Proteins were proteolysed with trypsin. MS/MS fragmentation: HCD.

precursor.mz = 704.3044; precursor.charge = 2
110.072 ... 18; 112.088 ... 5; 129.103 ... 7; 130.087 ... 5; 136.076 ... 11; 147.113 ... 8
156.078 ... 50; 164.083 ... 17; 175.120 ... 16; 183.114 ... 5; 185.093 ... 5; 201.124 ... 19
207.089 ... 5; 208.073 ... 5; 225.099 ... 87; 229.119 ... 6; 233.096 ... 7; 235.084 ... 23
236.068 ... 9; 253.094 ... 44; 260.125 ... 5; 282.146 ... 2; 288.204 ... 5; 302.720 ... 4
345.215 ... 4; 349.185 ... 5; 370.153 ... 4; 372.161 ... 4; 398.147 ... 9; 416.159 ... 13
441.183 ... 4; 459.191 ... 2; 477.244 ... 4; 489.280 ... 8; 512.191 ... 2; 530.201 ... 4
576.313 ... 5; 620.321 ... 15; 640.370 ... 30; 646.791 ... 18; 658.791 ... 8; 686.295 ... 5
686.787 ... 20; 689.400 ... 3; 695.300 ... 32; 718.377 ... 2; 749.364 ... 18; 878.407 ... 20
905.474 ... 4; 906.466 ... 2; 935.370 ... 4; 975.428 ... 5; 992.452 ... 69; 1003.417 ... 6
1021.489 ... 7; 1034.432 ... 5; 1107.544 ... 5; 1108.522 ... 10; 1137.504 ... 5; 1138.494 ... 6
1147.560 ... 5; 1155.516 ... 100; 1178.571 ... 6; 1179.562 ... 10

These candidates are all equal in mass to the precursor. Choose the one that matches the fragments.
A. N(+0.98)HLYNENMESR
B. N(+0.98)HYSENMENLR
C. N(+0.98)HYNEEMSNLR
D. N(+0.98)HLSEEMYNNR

Answer: C

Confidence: confident
Annotation: 1155.516 -> y9 | 225.099 -> a2 | 992.452 -> y8 | 253.094 -> b2 | 695.300 -> parent-H2O^2 | 235.084 -> b2-H2O | 878.407 -> y7 | 110.072 -> immonium H | 749.364 -> y6 | 646.791 -> y10^2 | 175.120 -> y1 | 620.321 -> y5 | 416.159 -> b3 | 136.076 -> immonium Y | 398.147 -> b3-H2O | 236.068 -> b2-NH3 | 489.280 -> y4 | 1138.494 -> y9-NH3 | 1137.504 -> y9-H2O | 975.428 -> y8-NH3 | 112.088 -> immonium R-NH3 | 288.204 -> y2 | 530.201 -> b4 | 512.191 -> b4-H2O